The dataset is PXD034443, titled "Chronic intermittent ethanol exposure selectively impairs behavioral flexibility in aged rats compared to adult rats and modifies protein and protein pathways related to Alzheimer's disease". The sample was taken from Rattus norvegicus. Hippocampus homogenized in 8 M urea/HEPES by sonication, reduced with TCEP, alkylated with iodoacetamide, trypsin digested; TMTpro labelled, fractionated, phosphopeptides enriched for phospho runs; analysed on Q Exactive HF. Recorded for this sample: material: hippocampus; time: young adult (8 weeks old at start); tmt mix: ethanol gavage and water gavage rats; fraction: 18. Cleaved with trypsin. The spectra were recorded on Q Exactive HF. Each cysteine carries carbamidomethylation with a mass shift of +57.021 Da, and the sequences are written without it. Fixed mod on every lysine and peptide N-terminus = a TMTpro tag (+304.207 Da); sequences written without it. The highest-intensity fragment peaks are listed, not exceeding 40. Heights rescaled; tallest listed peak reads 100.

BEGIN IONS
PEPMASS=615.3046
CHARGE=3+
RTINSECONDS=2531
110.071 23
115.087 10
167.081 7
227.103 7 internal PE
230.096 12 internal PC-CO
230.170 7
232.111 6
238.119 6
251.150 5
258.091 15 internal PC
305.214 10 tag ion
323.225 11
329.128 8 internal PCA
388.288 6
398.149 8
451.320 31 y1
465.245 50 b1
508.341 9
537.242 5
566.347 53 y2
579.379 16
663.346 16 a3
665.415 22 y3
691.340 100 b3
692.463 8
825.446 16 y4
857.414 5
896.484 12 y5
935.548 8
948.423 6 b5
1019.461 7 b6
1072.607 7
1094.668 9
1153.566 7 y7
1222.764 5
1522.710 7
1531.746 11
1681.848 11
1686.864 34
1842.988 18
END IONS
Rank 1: CPEPCACVDK
Match probability: 0.99
Monoisotopic mass: 1842.8924 Da | Share of listed intensity explained: 61% | From protein: Immunoglobulin superfamily containing leucine-rich repeat protein 2 (Islr2, M0R4G0) | Position in protein: 21-30 | Protein's organism: Rattus norvegicus | Residues the ladder does not order: P2-E3, P4-C5